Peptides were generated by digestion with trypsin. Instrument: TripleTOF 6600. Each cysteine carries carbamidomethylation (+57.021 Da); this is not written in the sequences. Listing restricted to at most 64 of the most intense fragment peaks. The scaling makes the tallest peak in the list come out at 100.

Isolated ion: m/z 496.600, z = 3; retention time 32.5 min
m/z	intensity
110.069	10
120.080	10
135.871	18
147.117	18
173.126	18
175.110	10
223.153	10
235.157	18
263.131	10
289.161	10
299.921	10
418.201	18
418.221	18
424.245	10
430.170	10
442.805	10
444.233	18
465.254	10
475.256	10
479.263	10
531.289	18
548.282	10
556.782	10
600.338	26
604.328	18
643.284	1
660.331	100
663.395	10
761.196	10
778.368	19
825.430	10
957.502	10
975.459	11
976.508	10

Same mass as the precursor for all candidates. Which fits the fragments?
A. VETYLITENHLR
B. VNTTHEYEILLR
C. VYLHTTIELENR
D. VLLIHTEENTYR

C fits best. Match counts for b and y ions: 0 for A, 0 for B, 9 for C and 0 for D.

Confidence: 85%
Runners-up: VYLHTTLELENR (15%)
Peaks accounted for (first sequence): immonium H at 110.07; b2 at 263.13; y2 at 289.16; y3 at 418.20; b8 2+ at 479.26; y4 at 531.29; y9-NH3 2+ at 548.28; y9 2+ at 556.78; b10 2+ at 600.34; y10-H2O 2+ at 604.33; y5-NH3 at 643.28; y5 at 660.33; b8 at 957.50